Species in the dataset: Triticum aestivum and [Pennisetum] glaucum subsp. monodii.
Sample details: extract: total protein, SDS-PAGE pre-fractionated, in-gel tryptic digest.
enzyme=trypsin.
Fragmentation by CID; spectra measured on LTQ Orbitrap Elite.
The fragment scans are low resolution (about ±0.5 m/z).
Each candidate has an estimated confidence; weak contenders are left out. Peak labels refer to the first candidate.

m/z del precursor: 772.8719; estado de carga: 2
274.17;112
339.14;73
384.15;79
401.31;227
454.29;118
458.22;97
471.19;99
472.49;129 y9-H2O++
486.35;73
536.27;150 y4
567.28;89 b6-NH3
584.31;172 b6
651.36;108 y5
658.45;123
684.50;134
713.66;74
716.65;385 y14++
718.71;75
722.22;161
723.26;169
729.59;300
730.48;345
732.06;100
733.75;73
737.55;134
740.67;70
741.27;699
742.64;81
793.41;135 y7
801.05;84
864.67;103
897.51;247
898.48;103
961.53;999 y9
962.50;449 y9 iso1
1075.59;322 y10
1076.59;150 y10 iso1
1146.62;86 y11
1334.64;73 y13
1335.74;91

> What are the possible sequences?
LPSTANPAAADM(ox)VDR
Conf.: firm, 99%

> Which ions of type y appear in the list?
y4, y5, y7, y9, y10, y11, y13 and y14.

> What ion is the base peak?
The annotation at m/z 961.53 is y9, which stands for the last 9 residues (PAAADMVDR), charge 1+.

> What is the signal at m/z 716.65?
At m/z 716.65: y14++, corresponding to the last 14 residues (PSTANPAAADMVDR), charge 2+.